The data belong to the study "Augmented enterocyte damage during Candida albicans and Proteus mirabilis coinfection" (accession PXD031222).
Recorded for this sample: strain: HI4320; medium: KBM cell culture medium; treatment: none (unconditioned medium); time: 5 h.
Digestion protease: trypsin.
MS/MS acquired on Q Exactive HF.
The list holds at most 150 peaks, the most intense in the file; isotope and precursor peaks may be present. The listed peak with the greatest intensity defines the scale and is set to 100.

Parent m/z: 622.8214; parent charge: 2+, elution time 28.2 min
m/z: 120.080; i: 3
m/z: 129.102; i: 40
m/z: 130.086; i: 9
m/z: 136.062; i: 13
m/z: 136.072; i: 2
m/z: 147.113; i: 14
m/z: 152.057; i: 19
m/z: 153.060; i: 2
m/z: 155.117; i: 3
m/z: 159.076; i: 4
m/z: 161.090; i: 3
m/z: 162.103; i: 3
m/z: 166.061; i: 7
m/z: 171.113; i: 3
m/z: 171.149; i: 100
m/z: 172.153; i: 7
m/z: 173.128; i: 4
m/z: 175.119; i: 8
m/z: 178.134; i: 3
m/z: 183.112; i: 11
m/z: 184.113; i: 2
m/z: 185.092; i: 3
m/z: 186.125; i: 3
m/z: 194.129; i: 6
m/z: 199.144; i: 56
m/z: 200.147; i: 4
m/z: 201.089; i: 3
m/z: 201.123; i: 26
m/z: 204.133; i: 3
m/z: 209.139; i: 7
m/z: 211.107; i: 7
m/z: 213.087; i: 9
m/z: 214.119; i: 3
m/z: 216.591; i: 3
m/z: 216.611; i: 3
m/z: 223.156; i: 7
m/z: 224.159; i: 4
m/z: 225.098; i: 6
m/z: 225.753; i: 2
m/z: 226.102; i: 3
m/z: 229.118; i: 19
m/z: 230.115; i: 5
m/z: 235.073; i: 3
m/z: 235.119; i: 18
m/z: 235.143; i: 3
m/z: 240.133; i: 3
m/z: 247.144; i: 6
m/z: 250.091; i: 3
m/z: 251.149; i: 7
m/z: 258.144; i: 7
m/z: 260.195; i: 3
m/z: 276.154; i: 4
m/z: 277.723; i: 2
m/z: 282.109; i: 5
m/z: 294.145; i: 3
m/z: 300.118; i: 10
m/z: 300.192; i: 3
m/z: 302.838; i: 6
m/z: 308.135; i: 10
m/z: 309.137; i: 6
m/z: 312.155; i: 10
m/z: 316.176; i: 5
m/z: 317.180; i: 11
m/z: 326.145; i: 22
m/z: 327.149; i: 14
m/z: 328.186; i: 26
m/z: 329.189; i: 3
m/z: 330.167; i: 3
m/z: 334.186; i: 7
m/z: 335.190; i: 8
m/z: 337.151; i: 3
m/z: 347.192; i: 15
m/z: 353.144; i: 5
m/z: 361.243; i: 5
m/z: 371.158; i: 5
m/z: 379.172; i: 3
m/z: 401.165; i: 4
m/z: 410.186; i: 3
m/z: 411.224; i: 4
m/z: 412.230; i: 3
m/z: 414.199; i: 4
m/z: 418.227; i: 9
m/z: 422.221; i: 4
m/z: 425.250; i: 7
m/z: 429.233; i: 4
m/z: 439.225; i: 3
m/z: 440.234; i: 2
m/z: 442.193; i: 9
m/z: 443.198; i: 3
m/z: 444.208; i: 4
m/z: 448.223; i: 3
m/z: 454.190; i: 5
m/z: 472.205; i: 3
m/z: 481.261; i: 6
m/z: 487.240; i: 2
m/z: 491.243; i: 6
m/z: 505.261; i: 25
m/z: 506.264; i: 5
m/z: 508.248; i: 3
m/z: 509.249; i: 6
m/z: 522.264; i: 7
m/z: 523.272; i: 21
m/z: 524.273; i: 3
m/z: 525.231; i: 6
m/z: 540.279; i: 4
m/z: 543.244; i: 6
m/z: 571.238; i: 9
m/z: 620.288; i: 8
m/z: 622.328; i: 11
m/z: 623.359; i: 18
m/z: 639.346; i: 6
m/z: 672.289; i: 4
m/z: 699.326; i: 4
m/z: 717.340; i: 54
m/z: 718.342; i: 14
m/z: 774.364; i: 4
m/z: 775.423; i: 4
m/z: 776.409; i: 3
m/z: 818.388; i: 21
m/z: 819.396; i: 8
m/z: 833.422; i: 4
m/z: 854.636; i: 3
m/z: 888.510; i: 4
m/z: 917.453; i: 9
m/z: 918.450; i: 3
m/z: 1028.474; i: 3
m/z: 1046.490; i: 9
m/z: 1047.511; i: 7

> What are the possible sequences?
VVEVTPDSAAEK
Reliability: 0.99

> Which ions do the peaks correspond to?
* 171.149 = a2
* 199.144 = b2
* 717.340 = y7
* 129.102 = y1-H2O
* 201.123 = int(VT)
* 328.186 = b3
* 505.261 = y5
* 818.388 = y8
* 229.118 = int(VE)
* 347.192 = y3
* 147.113 = y1
* 718.342 = y7 13C
* 183.112 = int(VT-H2O)
* 300.118 = int(PDS)
* 130.086 = y1-NH3
* 571.238 = int(PDSAAE)
* 917.453 = y9
* 213.087 = int(PD)
* 418.227 = y4
* 1046.490 = y10
* 442.193 = int(PDSAA)
* 620.288 = y6
* 819.396 = y8 13C
* 258.144 = y2-H2O
* 211.107 = int(VE-H2O)
* 172.153 = a2 13C
* 371.158 = int(PDSA)
* 230.115 = int(SAA)
* 282.109 = int(PDS-H2O)
* 506.264 = y5 13C
* 173.128 = int(VT-CO)
* 276.154 = y2
* 200.147 = b2 13C
* 401.165 = int(TPDS)
* 429.233 = int(VEVT)
* 699.326 = y7-H2O
* 159.076 = int(SA)
* 329.189 = b3 13C
* 201.089 = int(AE)
* 185.092 = int(PD-CO)
* 918.450 = y9 13C
* 300.192 = a3
* 330.167 = y3-NH3
* 443.198 = int(PDSAA) 13C
* 184.113 = int(VT-H2O) 13C